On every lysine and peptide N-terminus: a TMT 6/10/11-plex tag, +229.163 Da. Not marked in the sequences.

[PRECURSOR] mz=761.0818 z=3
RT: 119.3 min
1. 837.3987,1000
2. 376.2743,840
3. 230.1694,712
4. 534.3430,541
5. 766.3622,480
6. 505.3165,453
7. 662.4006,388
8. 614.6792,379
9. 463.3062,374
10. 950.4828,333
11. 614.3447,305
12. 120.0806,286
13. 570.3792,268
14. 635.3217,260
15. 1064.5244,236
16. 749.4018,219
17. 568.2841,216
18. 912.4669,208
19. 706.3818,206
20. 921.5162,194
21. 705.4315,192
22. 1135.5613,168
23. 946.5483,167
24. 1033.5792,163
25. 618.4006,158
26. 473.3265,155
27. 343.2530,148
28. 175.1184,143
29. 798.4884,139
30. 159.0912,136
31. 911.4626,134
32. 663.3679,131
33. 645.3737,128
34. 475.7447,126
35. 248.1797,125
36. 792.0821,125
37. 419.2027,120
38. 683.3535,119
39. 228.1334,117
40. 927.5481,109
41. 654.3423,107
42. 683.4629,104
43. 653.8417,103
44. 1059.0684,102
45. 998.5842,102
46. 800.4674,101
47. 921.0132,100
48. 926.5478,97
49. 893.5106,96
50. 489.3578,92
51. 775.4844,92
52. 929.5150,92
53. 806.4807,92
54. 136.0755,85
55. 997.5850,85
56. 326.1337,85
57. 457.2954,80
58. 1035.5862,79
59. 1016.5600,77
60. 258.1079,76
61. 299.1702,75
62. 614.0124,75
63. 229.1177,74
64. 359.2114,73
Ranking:
1. EFEMAINALSGNLQASK	99%
Intensity explained: 51%
Cleavages seen: 14 of 16
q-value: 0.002
Observed mass: 2280.224 Da
Residues whose order the peaks leave open: F2-E3, G11-N12
Fragment ions:
| m/z | ion |
|---|---|
| 120.0806 | immonium F |
| 228.1334 | int IN |
| 230.1694 | tag ion |
| 299.1702 | int AIN |
| 359.2114 | b1 |
| 376.2743 | y1 |
| 463.3062 | y2 |
| 534.3430 | y3 |
| 635.3217 | b3 |
| 645.3737 | y4-NH3 |
| 662.4006 | y4 |
| 766.3622 | b4 |
| 775.4844 | y5 |
| 837.3987 | b5 |
| 929.5150 | y7-NH3 |
| 946.5483 | y7 |
| 950.4828 | b6 |
| 1016.5600 | y8-NH3 |
| 1033.5792 | y8 |
| 1064.5244 | b7 |
| 1135.5613 | b8 |

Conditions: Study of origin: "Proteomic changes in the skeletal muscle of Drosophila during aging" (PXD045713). The biological source of the sample is Drosophila melanogaster. Sample details: run type: fraction series; strain: w1118; material: thorax (skeletal muscle), male; mixed conditions: age 1 week and 8 weeks; fraction: 2. Proteolytic enzyme: trypsin. The instrument was Orbitrap Fusion, and the fragmentation method was HCD.